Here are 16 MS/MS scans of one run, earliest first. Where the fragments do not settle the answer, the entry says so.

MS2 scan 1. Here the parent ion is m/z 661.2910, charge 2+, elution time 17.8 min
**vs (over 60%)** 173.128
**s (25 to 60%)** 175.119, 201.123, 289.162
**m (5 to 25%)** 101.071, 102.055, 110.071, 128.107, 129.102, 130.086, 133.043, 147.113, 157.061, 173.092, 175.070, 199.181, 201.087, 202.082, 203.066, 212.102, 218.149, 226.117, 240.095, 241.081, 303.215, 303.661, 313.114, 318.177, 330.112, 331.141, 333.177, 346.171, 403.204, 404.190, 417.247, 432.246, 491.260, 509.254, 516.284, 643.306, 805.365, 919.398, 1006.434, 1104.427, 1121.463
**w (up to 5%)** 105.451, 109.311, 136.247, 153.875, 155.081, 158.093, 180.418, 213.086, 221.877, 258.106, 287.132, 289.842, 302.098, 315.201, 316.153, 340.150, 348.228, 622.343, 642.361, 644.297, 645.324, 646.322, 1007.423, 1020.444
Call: TVN[+0.9840]SNC[+57.0215]EINNR
Reliability: near certain
Fragment matches: 102.055 -> imm. E, 133.043 -> imm. C(cam), 158.093 -> y1-NH3, 173.128 -> a2, 175.070 -> internal N[+0.9840]S-CO, 175.119 -> y1, 201.123 -> b2, 202.082 -> internal SN, 203.066 -> internal N[+0.9840]S, 289.162 -> y2, 316.153 -> b3, 403.204 -> y3, 516.284 -> y4, 645.324 -> y5, 805.365 -> y6, 1006.434 -> y8, 1104.427 -> y9-NH3, 1121.463 -> y9

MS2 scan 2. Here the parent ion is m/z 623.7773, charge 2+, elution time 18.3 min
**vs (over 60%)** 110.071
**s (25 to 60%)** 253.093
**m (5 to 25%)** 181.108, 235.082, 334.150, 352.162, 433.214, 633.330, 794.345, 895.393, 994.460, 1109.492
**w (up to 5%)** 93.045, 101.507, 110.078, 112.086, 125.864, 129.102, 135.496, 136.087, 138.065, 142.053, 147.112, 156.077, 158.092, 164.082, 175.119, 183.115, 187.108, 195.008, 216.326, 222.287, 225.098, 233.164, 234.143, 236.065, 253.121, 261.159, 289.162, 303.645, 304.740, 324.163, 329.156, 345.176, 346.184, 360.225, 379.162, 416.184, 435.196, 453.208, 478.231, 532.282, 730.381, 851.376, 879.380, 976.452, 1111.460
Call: none found

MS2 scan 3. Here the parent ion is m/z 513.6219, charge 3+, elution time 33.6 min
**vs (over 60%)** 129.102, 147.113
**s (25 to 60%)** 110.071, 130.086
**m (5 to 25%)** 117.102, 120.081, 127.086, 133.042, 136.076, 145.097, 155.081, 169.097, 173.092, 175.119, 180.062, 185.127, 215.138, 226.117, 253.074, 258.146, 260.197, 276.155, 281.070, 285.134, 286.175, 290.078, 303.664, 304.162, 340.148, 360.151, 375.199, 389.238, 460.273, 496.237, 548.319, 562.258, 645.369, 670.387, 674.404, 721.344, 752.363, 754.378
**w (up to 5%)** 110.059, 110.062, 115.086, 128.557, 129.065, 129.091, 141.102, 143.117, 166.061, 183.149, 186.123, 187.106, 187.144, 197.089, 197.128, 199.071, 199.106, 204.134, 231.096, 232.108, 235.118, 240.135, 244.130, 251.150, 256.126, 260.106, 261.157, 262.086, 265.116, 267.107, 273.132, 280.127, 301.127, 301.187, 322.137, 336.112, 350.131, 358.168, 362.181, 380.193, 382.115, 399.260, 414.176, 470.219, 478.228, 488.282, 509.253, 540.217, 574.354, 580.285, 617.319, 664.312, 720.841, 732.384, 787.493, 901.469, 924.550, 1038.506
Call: ATEK[+57.0215]QHITLALEK
Reliability: likely
Fragment matches: 110.071 -> imm. H, 129.102 -> y1-H2O, 130.086 -> y1-NH3, 145.097 -> a2, 147.113 -> y1, 155.081 -> b2-H2O, 173.092 -> b2, 244.130 -> b4++, 258.146 -> y2-H2O, 276.155 -> y2, 286.175 -> internal TLA, 389.238 -> y3, 399.260 -> internal ITLA, 460.273 -> y4, 470.219 -> b4-NH3, 580.285 -> internal EK[+57.0215]QH, 674.404 -> y6, 752.363 -> b6, 787.493 -> y7, 924.550 -> y8

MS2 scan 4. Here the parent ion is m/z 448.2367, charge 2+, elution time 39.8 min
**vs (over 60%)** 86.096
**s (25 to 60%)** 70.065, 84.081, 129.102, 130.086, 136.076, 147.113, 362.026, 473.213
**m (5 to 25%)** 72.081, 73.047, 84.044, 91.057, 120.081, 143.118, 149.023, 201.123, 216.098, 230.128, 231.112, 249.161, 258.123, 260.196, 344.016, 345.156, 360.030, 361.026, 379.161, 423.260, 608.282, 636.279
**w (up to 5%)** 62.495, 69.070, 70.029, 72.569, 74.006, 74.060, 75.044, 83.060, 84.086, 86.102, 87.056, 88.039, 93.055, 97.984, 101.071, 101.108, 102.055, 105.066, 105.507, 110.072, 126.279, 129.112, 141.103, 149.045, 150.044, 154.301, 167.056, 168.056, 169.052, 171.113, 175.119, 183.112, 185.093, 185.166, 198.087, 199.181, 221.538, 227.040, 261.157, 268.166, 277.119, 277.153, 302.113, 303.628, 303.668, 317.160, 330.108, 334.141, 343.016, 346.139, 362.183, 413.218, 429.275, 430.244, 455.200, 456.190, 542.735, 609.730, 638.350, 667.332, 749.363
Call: none found

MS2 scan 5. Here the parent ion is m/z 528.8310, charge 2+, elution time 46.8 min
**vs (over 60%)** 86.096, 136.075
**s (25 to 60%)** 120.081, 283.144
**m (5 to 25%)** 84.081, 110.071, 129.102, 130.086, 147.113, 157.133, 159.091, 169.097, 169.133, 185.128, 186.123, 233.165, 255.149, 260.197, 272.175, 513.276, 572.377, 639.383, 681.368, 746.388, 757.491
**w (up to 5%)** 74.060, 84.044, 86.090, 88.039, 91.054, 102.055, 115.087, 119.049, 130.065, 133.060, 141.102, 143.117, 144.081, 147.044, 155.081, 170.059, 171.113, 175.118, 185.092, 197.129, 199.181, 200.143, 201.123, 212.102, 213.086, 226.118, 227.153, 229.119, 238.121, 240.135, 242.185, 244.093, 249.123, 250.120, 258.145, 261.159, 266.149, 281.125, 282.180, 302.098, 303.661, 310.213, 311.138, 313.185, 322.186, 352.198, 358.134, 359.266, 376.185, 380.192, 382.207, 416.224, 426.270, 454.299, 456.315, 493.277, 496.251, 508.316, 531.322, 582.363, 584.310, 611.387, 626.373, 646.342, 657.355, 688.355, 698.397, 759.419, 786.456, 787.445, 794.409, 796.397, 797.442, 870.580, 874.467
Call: WLK[+57.0215]GGVVLK
Reliability: likely
Fragment matches: 84.081 -> imm. K-NH3, 86.096 -> imm. L/I, 129.102 -> y1-H2O, 130.086 -> y1-NH3, 147.113 -> y1, 159.091 -> imm. W, 242.185 -> y2-H2O, 260.197 -> y2, 272.175 -> a2, 313.185 -> internal GGVV, 359.266 -> y3, 572.377 -> y6, 681.368 -> b6-NH3, 698.397 -> b6, 757.491 -> y7, 870.580 -> y8

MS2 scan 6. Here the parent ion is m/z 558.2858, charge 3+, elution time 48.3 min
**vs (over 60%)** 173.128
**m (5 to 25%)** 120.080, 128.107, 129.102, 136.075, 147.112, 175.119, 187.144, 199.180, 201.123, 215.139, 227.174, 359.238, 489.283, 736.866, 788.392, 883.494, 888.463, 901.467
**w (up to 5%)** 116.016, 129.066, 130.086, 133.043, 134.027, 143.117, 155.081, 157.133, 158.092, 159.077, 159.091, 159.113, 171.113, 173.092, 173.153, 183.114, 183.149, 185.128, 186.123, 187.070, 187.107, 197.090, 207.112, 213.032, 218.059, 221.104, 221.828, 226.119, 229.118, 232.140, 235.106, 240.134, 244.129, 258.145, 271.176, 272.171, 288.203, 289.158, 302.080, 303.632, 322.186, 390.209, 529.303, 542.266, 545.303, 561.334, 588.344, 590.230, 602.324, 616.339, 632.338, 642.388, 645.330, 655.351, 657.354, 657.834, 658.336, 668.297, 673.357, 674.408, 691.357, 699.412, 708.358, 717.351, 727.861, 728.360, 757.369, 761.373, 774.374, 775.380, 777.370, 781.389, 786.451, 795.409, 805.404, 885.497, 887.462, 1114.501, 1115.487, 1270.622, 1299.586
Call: SIGTC[+57.0215]N[+0.9840]RPLGAGEALR
Reliability: near certain
Fragment matches: 129.066 -> internal GA, 133.043 -> imm. C(cam), 143.117 -> internal IG-CO, 157.133 -> internal AL-CO, 158.092 -> y1-NH3, 159.077 -> internal GT, 171.113 -> internal IG, 173.128 -> a2, 175.119 -> y1, 183.114 -> b2-H2O, 185.128 -> internal AL, 187.070 -> internal GE, 201.123 -> b2, 240.134 -> b3-H2O, 258.145 -> b3, 271.176 -> y2-NH3, 288.203 -> y2, 359.238 -> y3, 545.303 -> y5, 616.339 -> y6, 655.351 -> y7-H2O, 657.834 -> y12++, 658.336 -> y12++ isotope, 673.357 -> y7, 708.358 -> y13++, 727.861 -> y14-H2O++, 728.360 -> y14-NH3++, 736.866 -> y14++, 786.451 -> y8, 883.494 -> y9

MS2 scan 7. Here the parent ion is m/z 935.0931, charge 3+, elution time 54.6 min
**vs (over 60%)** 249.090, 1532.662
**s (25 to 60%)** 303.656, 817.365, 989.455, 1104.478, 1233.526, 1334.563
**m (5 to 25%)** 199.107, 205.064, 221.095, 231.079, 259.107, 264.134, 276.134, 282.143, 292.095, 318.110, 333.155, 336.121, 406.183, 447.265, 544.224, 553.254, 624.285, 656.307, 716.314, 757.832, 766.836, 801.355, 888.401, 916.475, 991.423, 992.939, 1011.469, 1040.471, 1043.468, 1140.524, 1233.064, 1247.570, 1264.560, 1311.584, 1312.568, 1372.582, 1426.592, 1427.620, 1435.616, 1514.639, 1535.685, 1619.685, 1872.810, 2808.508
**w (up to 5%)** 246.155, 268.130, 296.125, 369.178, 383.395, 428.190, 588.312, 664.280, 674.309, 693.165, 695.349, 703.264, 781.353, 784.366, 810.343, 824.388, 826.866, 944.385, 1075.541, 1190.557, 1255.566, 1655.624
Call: FQGASNLTLSETQN[+0.9840]GDVSEETM[+15.9949]GSRK
Reliability: likely
Fragment matches: 259.107 -> b2-NH3, 276.134 -> b2, 292.095 -> internal M[+15.9949]GS, 333.155 -> b3, 447.265 -> y4, 656.307 -> y12++, 695.349 -> y6, 824.388 -> y7, 992.939 -> y18++, 1011.469 -> y19-CH4SO++, 1040.471 -> y9, 1043.468 -> y19++, 1075.541 -> y10-CH4SO, 1190.557 -> y11-CH4SO, 1255.566 -> y24-H2O++, 1264.560 -> y24++, 1311.584 -> y12, 1426.592 -> y13, 1532.662 -> b15-NH3

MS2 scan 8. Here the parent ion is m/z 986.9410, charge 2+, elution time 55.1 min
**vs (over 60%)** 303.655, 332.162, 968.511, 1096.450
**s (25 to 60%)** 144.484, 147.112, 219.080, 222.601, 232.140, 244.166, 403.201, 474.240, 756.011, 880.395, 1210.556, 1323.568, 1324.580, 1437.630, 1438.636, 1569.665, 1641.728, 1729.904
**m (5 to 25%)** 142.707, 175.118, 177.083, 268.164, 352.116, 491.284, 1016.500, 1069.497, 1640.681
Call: ALM[+15.9949]AMNNLSENYENQGR picked at isotope +2
Reliability: likely
Other candidates: ALM[+15.9949]AMN[+0.9840]NLSENYENQGR picked at isotope +1 [long shot]; ALM[+15.9949]AMNN[+0.9840]LSENYENQGR picked at isotope +1 [long shot]
Deamidation and a 13C precursor both add about 1 Da.
Fragment matches (best match): 175.118 -> y1, 232.140 -> y2, 268.164 -> b3-CH4SO, 332.162 -> b3, 403.201 -> b4, 474.240 -> y4, 880.395 -> y7, 1096.450 -> y9, 1323.568 -> y11, 1324.580 -> y11 isotope, 1437.630 -> y12, 1438.636 -> y12 isotope

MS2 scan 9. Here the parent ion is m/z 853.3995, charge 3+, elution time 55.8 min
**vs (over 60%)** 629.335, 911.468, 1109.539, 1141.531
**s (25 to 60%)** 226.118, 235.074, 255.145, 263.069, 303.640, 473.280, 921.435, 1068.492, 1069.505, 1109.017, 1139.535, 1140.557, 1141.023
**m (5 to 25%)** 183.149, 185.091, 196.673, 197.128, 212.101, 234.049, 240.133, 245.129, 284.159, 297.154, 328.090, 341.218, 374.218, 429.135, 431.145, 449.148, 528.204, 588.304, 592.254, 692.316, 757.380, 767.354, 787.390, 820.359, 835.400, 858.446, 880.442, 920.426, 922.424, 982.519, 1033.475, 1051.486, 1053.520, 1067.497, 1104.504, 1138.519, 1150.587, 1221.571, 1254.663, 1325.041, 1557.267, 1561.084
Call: unknown

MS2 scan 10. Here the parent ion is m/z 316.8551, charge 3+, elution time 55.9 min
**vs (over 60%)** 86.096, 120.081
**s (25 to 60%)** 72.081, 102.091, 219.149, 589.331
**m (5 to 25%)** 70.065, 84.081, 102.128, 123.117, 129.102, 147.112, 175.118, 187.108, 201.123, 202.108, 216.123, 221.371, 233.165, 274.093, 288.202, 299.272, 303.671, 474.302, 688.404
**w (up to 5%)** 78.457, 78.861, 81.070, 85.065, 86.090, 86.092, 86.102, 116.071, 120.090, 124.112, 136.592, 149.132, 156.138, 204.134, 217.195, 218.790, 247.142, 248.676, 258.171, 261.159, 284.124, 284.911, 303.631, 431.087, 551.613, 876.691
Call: LFVDK[+58.0055]IR
Reliability: likely
Fragment matches: 72.081 -> imm. V, 86.096 -> imm. L/I, 120.081 -> imm. F, 175.118 -> y1, 219.149 -> internal FV-CO, 233.165 -> a2, 247.142 -> internal FV, 261.159 -> b2, 288.202 -> y2, 474.302 -> y3, 589.331 -> y4

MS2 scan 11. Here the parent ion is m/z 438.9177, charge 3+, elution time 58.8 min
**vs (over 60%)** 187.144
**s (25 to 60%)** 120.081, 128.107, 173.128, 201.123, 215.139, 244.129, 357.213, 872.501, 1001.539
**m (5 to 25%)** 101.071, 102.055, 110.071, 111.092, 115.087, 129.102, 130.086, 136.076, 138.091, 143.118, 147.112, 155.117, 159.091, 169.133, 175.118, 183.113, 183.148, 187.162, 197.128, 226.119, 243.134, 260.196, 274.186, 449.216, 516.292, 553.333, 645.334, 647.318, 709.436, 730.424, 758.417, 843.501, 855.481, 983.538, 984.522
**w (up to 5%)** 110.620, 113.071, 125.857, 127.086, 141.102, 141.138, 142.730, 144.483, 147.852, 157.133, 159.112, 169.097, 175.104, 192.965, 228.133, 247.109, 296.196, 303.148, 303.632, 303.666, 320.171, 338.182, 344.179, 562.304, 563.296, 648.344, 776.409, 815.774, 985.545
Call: VTLEYRPVID[-18.0106]K
Reliability: very likely
Fragment matches: 102.055 -> imm. E, 129.102 -> y1-H2O, 130.086 -> y1-NH3, 136.076 -> imm. Y, 147.112 -> y1, 169.133 -> internal PV-CO, 173.128 -> a2, 183.113 -> b2-H2O, 187.144 -> internal TL-CO, 197.128 -> internal PV, 201.123 -> b2, 215.139 -> internal TL, 226.119 -> y2-H2O, 243.134 -> internal LE, 244.129 -> y2, 296.196 -> b3-H2O, 320.171 -> internal YR, 344.179 -> internal TLE, 357.213 -> y3, 449.216 -> internal EYR, 516.292 -> internal YRPV, 553.333 -> y5, 709.436 -> y6, 872.501 -> y7, 983.538 -> y8-H2O, 984.522 -> y8-NH3, 1001.539 -> y8

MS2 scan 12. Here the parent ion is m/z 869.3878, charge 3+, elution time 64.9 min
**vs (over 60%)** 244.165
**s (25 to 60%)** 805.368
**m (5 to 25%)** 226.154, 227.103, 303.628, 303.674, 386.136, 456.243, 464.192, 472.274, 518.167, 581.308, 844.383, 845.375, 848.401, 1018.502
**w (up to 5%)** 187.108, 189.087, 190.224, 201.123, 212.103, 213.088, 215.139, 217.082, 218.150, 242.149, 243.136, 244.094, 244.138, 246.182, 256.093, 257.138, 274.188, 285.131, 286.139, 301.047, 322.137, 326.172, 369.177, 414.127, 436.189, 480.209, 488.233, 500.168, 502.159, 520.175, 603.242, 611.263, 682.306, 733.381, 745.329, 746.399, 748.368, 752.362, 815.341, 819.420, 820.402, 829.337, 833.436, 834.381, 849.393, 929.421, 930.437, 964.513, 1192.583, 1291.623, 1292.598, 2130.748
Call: unassigned

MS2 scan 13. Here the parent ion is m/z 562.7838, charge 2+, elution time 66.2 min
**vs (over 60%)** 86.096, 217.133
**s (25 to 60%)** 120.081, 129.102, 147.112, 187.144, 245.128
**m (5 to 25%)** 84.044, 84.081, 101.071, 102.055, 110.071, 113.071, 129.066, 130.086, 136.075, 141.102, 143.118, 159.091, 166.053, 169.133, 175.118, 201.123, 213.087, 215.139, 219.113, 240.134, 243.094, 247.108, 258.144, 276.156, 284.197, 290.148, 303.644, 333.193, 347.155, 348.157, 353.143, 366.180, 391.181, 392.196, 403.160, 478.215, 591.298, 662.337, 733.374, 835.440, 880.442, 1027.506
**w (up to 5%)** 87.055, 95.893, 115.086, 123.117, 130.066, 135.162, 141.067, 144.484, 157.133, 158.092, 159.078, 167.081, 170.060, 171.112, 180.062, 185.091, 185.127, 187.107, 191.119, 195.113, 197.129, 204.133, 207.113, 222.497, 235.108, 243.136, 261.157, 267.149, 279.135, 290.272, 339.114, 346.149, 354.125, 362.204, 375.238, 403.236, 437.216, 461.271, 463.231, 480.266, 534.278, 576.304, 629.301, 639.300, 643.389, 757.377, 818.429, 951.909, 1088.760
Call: PFFAAISDEK
Reliability: near certain
Fragment matches: 84.044 -> imm. E-H2O, 84.081 -> imm. K-NH3, 86.096 -> imm. L/I, 102.055 -> imm. E, 120.081 -> imm. F, 129.102 -> y1-H2O, 130.086 -> y1-NH3, 147.112 -> y1, 157.133 -> internal AI-CO, 185.127 -> internal AI, 191.119 -> internal FA-CO, 201.123 -> internal IS, 217.133 -> a2, 219.113 -> internal FA, 245.128 -> b2, 258.144 -> y2-H2O, 276.156 -> y2, 290.148 -> internal FAA, 366.180 -> internal FFA, 391.181 -> y3, 392.196 -> b3, 403.236 -> internal FAAI, 437.216 -> internal FFAA, 463.231 -> b4, 478.215 -> y4, 534.278 -> b5, 591.298 -> y5, 662.337 -> y6, 733.374 -> y7, 880.442 -> y8, 1027.506 -> y9

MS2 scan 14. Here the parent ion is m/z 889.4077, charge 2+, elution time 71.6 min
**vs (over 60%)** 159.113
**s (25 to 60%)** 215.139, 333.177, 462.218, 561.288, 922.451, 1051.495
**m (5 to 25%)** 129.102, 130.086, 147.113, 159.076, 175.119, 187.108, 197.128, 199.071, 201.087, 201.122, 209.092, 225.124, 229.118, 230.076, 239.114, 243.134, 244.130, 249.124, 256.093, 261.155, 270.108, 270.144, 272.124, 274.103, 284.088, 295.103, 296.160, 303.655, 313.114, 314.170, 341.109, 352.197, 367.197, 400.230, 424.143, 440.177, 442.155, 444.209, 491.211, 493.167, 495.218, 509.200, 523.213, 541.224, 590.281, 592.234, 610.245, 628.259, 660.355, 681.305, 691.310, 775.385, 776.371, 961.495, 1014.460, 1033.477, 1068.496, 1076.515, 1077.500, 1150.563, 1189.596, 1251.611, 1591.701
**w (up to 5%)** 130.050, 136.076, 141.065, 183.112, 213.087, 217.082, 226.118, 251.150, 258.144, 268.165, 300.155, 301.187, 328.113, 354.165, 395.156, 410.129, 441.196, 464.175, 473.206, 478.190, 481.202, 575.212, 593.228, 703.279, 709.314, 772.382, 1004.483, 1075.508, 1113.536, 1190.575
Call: SVGD[-18.0106]GETVEFDVVEGEK
Reliability: likely
Other candidates: SVGDGE[-18.0106]TVEFDVVEGEK [long shot]
These differ only in where the modification sits.
Fragment matches (best match): 129.102 -> y1-H2O, 130.086 -> y1-NH3, 147.113 -> y1, 159.113 -> a2, 183.112 -> internal TV-H2O, 187.108 -> b2, 201.122 -> internal TV, 226.118 -> b3-H2O, 229.118 -> internal VE, 244.130 -> b3, 258.144 -> y2-H2O, 284.088 -> internal D[-18.0106]GE, 314.170 -> internal DVV, 333.177 -> y3, 341.109 -> internal GD[-18.0106]GE, 444.209 -> y4-H2O, 462.218 -> y4, 491.211 -> internal VEFD, 509.200 -> b6-H2O, 561.288 -> y5, 610.245 -> b7-H2O, 628.259 -> b7, 660.355 -> y6, 709.314 -> b8-H2O, 775.385 -> y7, 922.451 -> y8, 1033.477 -> y9-H2O, 1051.495 -> y9, 1150.563 -> y10, 1251.611 -> y11, 1591.701 -> y15

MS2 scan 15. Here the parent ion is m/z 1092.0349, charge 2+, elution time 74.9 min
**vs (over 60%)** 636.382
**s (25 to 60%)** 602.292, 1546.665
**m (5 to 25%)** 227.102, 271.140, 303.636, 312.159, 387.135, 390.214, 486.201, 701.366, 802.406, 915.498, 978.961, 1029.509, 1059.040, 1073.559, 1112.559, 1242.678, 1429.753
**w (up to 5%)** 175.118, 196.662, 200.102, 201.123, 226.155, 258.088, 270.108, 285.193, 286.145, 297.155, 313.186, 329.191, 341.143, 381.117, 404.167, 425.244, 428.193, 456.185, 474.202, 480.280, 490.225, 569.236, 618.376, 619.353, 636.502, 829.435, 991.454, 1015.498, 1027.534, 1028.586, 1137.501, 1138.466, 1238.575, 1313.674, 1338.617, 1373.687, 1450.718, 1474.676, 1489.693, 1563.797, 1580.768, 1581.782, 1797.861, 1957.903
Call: PKPENQDESELLTVPDGWK picked at isotope +1
Reliability: very likely
Fragment matches: 226.155 -> b2, 270.108 -> internal PDG, 341.143 -> internal PEN, 390.214 -> y3, 456.185 -> internal PDGW, 569.236 -> b10-NH3++, 602.292 -> y5, 701.366 -> y6, 802.406 -> y7, 915.498 -> y8, 978.961 -> y17++, 1028.586 -> y9, 1373.687 -> y12, 1580.768 -> b14, 1581.782 -> b14 isotope

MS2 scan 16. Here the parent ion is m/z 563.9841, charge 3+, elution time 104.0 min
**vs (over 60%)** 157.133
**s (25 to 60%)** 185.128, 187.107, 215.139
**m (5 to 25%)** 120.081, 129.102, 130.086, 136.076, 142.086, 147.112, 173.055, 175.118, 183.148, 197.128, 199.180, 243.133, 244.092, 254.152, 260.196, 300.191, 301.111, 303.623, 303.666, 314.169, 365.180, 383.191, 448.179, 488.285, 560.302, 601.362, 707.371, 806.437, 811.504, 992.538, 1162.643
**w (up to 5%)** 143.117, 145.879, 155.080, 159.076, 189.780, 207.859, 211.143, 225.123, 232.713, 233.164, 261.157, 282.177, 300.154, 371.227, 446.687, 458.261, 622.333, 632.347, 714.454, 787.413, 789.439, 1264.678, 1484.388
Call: ALELTGLK[+58.0055]VFGNEIK
Reliability: likely
Fragment matches: 120.081 -> imm. F, 129.102 -> y1-H2O, 130.086 -> y1-NH3, 147.112 -> y1, 157.133 -> a2, 159.076 -> internal TG, 185.128 -> b2, 197.128 -> internal LT-H2O, 215.139 -> internal LT, 225.123 -> internal LE-H2O, 243.133 -> internal LE, 244.092 -> internal NE, 260.196 -> y2, 300.191 -> internal LK[+58.0055], 301.111 -> internal GNE, 314.169 -> b3, 371.227 -> y3-H2O, 448.179 -> internal FGNE, 458.261 -> internal TGLK[+58.0055], 560.302 -> y5, 632.347 -> y11++, 707.371 -> y6, 806.437 -> y7, 992.538 -> y8, 1162.643 -> y10

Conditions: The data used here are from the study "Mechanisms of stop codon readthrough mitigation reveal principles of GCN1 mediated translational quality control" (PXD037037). The study covers Caenorhabditis elegans and Homo sapiens. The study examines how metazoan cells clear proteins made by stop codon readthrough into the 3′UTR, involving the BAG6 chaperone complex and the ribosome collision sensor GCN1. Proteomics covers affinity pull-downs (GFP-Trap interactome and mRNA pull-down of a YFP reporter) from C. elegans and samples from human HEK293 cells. The peptides result from digestion with trypsin. Fragmentation: HCD; instrument: Q Exactive HF.